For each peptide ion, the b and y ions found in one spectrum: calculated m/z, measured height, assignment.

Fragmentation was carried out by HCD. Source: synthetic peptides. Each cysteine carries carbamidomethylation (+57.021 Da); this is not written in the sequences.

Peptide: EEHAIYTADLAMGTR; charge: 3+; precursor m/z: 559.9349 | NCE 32
175.1190[120] y1
232.6179[20] y4++
259.0925[10] b2
276.1666[50] y2
324.6785[20] y6++
333.1881[460] y3
396.1514[90] b3
422.6954[30] b7++
458.2140[20] b8++
464.2286[770] y4
467.1885[250] b4
515.7274[90] b9++
535.2657[1000] y5
580.2725[330] b5
648.3497[210] y6
743.3359[180] b6
763.3767[330] y7
834.4138[90] y8
844.3835[80] b7
915.4207[50] b8
935.4615[20] y9
1030.4476[390] b9
1143.5317[40] b10
1214.5688[20] b11

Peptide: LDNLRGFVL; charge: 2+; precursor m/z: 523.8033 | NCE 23
132.1019[520] y1
229.1183[250] b2
231.1703[320] y2
343.1612[70] b3
408.7218[210] b7++
409.7478[30] y7++
435.2602[50] y4
456.2453[20] b4
458.2560[560] b8++
467.2613[10] y8++
591.3613[120] y5
612.3464[120] b5
669.3679[30] b6
704.4454[80] y6
816.4363[860] b7
818.4883[420] y7
915.5047[1000] b8
933.5153[280] y8

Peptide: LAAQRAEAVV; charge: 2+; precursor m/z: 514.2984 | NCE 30
118.0863[190] y1
185.1284[230] b2
217.1547[170] y2
256.1656[30] b3
288.1918[30] y3
370.7061[140] b7++
406.2247[320] b8++
455.7589[40] b9++
540.3253[30] b5
611.3624[20] b6
644.3726[40] y6
740.4050[220] b7
772.4312[70] y7
811.4421[1000] b8
843.4683[320] y8
910.5105[350] b9
914.5054[120] y9

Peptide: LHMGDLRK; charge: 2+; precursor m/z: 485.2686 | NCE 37
147.1128[40] y1
251.1503[1000] b2
303.2139[30] y2
360.1971[10] y6++
382.1907[120] b3
416.2980[970] y3
428.7265[440] y7++
531.3250[20] y4
554.2391[40] b5
588.3464[370] y5
719.3868[920] y6
856.4458[40] y7

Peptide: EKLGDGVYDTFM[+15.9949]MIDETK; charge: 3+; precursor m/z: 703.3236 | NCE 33
147.1128[390] y1
248.1605[660] y2
258.1448[130] b2
371.2289[230] b3
377.2031[190] y3
492.2300[690] y4
515.7328[50] y8++
539.7562[40] b10++
543.2773[50] b5
605.3141[740] y5
699.3672[260] b7
736.3546[1000] y6
752.3284[180] b13++
862.4305[170] b8
883.3900[840] y7
977.4575[280] b9
1030.4584[250] y8
1078.5051[190] b10
1131.5061[100] y9
1225.5735[50] b11
1246.5330[140] y10

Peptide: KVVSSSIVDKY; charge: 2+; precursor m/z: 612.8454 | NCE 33
182.0812[343] y1
228.1707[229] b2
310.1761[429] y2
327.2391[286] b3
414.2711[57] b4
425.2031[314] y3
501.3031[57] b5
524.2715[257] y4
588.3351[171] b6
701.4192[371] b7
724.3876[86] y6
800.4876[314] b8
811.4196[257] y7
898.4517[600] y8
915.5146[486] b9
997.5201[1000] y9
1043.6095[57] b10
1096.5885[257] y10

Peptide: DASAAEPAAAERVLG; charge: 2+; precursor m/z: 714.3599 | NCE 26
187.0713[60] b2
189.1234[20] y2
274.1034[80] b3
345.1405[100] b4
416.1776[210] b5
442.2534[110] y9++
444.2929[30] y4
506.7747[10] y10++
545.2202[190] b6
570.7676[20] b12++
573.3355[30] y5
620.3018[30] b13++
621.3279[10] y13++
644.3726[80] y6
676.8439[20] b14++
715.4097[50] y7
784.3472[20] b9
786.4468[30] y8
883.4996[1000] y9
1012.5422[170] y10
1083.5793[120] y11
1154.6165[30] y12
1239.5964[20] b13